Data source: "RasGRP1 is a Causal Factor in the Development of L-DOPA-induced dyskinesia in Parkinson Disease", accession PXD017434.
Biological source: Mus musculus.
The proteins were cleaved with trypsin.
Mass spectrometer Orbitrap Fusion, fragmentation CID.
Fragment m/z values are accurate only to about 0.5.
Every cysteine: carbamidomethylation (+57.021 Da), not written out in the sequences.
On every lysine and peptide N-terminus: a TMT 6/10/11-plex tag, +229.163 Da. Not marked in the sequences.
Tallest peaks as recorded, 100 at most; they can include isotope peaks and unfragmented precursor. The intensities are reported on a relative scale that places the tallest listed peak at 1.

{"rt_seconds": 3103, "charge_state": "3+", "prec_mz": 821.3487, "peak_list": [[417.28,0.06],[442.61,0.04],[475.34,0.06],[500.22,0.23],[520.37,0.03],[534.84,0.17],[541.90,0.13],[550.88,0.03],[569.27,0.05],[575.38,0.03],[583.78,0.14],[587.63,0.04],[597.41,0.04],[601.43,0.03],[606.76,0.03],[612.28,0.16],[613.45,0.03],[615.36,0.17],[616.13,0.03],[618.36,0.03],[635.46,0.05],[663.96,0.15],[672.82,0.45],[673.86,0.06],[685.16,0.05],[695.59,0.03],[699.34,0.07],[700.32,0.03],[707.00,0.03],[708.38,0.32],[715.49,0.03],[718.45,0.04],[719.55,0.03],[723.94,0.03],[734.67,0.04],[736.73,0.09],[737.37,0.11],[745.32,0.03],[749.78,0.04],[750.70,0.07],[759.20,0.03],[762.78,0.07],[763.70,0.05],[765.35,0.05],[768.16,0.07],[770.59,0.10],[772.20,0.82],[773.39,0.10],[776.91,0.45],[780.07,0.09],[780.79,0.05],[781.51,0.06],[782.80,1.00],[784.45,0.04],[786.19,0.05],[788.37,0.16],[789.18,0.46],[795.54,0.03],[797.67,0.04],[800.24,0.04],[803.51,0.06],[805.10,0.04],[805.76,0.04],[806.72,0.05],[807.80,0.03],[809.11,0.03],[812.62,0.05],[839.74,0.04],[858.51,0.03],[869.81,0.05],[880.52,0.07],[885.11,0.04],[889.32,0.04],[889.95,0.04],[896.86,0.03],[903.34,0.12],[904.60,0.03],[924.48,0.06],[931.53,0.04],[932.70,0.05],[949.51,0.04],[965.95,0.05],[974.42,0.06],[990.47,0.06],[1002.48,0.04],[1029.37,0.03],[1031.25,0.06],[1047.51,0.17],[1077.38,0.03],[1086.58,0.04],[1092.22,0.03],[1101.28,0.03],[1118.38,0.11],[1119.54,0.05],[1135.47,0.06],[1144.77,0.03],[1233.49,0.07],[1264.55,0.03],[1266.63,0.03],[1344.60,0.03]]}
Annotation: 417.28 = y3 +LER | 903.34 = y7 | 990.47 = y8 +S | 1047.51 = y9 +G | 1118.38 = y10 +A | 1233.49 = y11 +D | 612.28 = b4 | 699.34 = b5 +S | 615.36 = b10^2 | 1344.60 = b11 +D | 672.82 = b11^2 | 708.38 = b12^2 +A | 736.73 = b13^2 +G | 949.51 = y9-H3PO4 | 1264.55 = y12-H3PO4 | 541.90 = b9-H2O^2 | 663.96 = b11-H2O^2 | 974.42 = b18-H3PO4^2 | 500.22 = y4-H3PO4 or b8^2 | 789.18 = p-H3PO4^3 | 613.45 = b4 M+1 | 700.32 = b5 M+1 | 1119.54 = y10 M+1
Peptide candidates:
  SASHSGQDTEDAGSSMST[Phospho]LER (tentative)
  SASHSGQDTEDAGSSMS[Phospho]TLER (speculative)